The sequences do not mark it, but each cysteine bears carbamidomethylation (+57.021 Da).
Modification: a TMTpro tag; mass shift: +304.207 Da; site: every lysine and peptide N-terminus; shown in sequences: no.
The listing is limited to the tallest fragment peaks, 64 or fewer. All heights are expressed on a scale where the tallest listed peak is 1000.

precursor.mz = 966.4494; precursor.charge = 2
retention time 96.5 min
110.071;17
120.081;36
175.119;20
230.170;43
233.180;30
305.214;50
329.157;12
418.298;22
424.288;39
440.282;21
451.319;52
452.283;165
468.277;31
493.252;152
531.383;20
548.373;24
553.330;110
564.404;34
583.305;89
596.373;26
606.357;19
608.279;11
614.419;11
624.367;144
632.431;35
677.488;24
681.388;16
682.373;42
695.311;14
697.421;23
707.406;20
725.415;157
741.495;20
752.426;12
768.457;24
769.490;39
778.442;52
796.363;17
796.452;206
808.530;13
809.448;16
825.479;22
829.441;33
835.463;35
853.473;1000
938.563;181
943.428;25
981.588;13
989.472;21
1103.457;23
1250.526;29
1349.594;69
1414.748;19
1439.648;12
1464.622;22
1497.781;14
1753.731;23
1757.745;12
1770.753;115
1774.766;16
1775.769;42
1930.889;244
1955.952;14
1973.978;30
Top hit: YDVFCFTSN[+0.9840]FNGR [99%]
PTMs: deamidation on N9 | Calculated mass: 1930.8844 Da | Explained intensity: 19% | From protein: Hyaluronan and proteoglycan link protein 1 (Hapln1, P03994) | Protein positions: 248-260 | Taxon: Rattus norvegicus | Observed mass: 1930.884 Da
Ions assigned: immonium F 120.081 | y(1) 175.119 | intact tag 305.214 | y(3)-NH3 329.157 | a(1) 440.282 | b(1) 468.277 | y(4) 493.252 | b(2) 583.305 | y(5) 608.279 | b(3) 682.373 | y(6) 695.311 | y(7) 796.363 | b(4) 829.441 | y(8) 943.428 | b(5) 989.472 | y(9) 1103.457 | y(10) 1250.526 | y(11) 1349.594 | b(9) 1439.648 | y(12) 1464.622

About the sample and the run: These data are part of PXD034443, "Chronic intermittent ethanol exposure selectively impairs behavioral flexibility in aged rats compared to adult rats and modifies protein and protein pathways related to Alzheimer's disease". This one is from Rattus norvegicus. Recorded for this sample: material: hippocampus; time: young adult (8 weeks old at start); tmt mix: ethanol gavage and water gavage rats; fraction: 6. Protease: trypsin. The instrument was Q Exactive HF.